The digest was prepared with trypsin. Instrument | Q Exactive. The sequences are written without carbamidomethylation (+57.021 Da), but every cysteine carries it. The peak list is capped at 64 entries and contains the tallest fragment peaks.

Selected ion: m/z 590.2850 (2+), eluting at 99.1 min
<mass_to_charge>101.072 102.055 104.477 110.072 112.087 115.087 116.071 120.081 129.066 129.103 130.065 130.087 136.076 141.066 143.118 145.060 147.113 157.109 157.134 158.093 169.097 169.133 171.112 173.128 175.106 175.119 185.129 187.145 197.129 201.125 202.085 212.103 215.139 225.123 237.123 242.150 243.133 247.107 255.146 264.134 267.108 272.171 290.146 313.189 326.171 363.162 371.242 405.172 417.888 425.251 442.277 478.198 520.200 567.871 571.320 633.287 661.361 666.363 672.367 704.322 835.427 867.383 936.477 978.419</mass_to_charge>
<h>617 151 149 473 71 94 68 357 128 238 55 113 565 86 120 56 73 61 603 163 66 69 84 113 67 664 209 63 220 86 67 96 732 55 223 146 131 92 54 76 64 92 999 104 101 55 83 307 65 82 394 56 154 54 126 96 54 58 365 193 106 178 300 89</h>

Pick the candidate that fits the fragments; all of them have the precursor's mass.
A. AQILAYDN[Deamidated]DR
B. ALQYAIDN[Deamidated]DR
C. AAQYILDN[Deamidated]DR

The answer is B. Matched b and y ion counts: 6 for A, 9 for B and 5 for C.

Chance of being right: 0.99
Peak identities:
  101.072 imm Q
  112.087 imm R-NH3
  136.076 imm Y
  157.109 y1-H2O
  157.134 a2
  158.093 y1-NH3
  175.119 y1
  185.129 b2
  290.146 y2
  313.189 b3
  405.172 y3
  520.200 y4
  633.287 y5
  704.322 y6
  867.383 y7
  978.419 y8-NH3